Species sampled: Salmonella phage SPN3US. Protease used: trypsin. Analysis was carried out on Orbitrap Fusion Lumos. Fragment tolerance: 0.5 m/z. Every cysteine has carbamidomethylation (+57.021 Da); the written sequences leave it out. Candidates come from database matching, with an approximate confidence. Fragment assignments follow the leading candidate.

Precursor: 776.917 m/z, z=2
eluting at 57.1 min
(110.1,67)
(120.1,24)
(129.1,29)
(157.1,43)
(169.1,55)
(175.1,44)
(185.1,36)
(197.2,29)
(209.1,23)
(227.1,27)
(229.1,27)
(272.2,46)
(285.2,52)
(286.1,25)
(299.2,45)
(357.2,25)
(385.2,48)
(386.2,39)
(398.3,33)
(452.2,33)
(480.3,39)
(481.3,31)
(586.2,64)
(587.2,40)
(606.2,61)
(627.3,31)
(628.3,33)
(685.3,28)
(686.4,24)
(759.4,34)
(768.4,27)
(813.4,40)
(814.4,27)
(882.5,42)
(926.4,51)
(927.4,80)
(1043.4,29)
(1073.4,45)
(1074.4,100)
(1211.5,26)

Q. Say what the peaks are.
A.
- 110.1: immonium H
- 120.1: immonium F
- 157.1: y1-H2O
- 175.1: y1
- 272.2: b3
- 357.2: y3-H2O
- 480.3: b5
- 586.2: y5
- 606.2: y10++
- 627.3: b6
- 685.3: y6
- 813.4: y7
- 814.4: y7 M+1
- 926.4: y8
- 1073.4: y9

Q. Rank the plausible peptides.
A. SAIAHFLQVPNAER
Probability correct: 99%

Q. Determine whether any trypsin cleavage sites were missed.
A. Missed sites: 0.

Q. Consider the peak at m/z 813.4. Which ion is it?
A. At m/z 813.4 the ion is y7, which denotes the last 7 residues (QVPNAER), charge 1+.